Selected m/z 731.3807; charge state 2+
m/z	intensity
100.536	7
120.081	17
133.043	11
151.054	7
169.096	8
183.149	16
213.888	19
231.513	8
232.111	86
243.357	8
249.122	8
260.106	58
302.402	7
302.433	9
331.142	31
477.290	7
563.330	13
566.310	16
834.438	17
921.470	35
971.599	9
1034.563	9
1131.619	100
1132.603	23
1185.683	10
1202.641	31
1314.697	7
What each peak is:
120.081 imm F
133.043 a1
169.096 int(AP)
232.111 a2
260.106 b2
331.142 b3
563.330 y4
566.310 y10 2+
834.438 y7
921.470 y8
1034.563 y9
1131.619 y10
1202.641 y11
Proposed sequence: C[Carbamidomethyl]VAPLSGVDFQLR, 99%
PTMs: carbamidomethylation on C1
Intensity explained: 75%
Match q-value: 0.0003
Protein's organism: Homo sapiens
Termini: one end was not made by the enzyme

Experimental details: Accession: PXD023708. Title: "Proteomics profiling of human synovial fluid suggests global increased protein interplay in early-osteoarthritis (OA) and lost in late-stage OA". The sample under study is from Homo sapiens. Experimental condition: material: synovial fluid; clinical group: knee osteoarthritis. Cleaved with trypsin. Spectra were acquired by HCD fragmentation; the instrument was Q Exactive HF-X.